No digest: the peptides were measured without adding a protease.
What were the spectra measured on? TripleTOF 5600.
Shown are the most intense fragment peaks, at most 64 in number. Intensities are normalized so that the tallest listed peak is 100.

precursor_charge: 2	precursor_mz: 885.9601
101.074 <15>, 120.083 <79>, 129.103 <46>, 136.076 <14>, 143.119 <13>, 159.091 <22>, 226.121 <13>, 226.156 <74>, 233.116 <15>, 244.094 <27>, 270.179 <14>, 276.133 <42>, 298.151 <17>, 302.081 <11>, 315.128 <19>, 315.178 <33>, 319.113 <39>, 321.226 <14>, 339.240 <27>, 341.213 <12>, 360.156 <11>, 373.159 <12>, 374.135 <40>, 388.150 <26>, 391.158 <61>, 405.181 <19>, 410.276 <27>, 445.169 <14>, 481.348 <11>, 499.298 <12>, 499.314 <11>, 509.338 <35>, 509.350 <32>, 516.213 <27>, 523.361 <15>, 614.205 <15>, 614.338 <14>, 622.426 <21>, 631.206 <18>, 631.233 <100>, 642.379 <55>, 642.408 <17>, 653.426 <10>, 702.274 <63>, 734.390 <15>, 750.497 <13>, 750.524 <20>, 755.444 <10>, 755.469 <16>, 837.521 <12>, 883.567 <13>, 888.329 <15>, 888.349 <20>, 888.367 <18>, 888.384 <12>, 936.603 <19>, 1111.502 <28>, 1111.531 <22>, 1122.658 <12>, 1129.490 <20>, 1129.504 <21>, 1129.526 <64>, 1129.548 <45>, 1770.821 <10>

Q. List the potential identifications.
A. [Gln->pyro-Glu]-QEFQDAWKLPKIAVD [almost certain, 99%]

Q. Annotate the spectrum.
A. imm. Q 101.074, imm. F 120.083, imm. W 159.091, y2 233.116, internal QDA 315.128, internal KLP 339.240, a3 360.156, b3 388.150, internal FQD 391.158, internal EFQ 405.181, internal PKIA 410.276, internal AWKL 499.298, internal PKIAV 509.350, b4 516.213, b5-17 614.205, b5 631.233, y6 642.379, b6 702.274, b12^2+ 734.390, y7 755.469, y8 883.567, b7 888.349, b9-18 1111.531, y10-18 1122.658, b9 1129.526

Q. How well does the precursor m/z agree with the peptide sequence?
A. The theoretical value, m/z 885.9567, yields a relative error of +3.8 ppm.

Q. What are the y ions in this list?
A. y2, y6, y7 and y8.

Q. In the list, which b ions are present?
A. b3, b4, b5, b6, b7, b9 and b12.

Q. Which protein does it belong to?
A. NADPH oxidase 2 (CYBB, P04839), residues 374 to 388.